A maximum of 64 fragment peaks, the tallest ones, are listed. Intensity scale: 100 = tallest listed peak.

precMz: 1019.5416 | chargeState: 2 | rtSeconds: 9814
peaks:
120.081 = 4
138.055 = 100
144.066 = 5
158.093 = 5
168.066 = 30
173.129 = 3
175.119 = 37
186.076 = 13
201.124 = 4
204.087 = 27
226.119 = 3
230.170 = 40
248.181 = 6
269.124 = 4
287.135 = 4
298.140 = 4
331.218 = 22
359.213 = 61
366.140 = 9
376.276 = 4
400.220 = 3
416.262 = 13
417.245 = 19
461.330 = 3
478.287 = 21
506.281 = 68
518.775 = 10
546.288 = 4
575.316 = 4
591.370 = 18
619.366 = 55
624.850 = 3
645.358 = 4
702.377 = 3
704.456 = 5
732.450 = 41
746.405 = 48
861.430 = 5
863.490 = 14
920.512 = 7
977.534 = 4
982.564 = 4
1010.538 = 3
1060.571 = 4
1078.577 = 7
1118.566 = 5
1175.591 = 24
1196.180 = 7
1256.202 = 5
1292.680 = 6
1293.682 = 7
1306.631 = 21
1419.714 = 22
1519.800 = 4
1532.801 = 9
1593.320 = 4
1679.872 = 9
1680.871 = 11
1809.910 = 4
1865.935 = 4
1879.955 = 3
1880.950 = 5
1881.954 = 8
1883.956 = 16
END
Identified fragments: Imm-F (120.081), y1-17 (158.093), int. TV-28 (173.129), y1 (175.119), int. TV (201.124), cleaved tag (230.170), y2-17 (287.135), a1 (331.218), b1 (359.213), y3-17 (400.220), y3 (417.245), a2 (478.287), b2 (506.281), y4 (546.288), a3 (591.370), b3 (619.366), y5 (645.358), a4 (704.456), b4 (732.450), y6 (746.405), y7 (861.430), b5 (863.490), b6 (920.512), b7 (977.534), precursor-18^2 (1010.538), b8-18 (1060.571), b8 (1078.577), y10 (1118.566), y11 (1175.591), b10 (1292.680), b10 13C (1293.682), y12 (1306.631), y13 (1419.714), y14 (1532.801), y15 (1679.872), y15 13C (1680.871)
First choice: (tmt)-EFILMGGTVDTVELER (0.99)
Chemical formula: C87[13C]4H149N20[15N]O29S | Calculated monoisotopic mass: 2037.0655 Da | Error: +1.5 ppm | Explained intensity: 67% | Bond coverage: 14 of 15 | Neutral mass: 2037.069 Da | Order taken from the database: L14-E15

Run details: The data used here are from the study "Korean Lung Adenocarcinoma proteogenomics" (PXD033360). Origin (species): Homo sapiens. The sample: material: lung tissue; clinical group: never-smoker lung adenocarcinoma without EGFR or ALK alteration; extract: tryptic peptides, high-pH reversed-phase fraction, global proteome; fraction: 10. Digestion of the proteins employed trypsin. Measured on Q Exactive (HCD).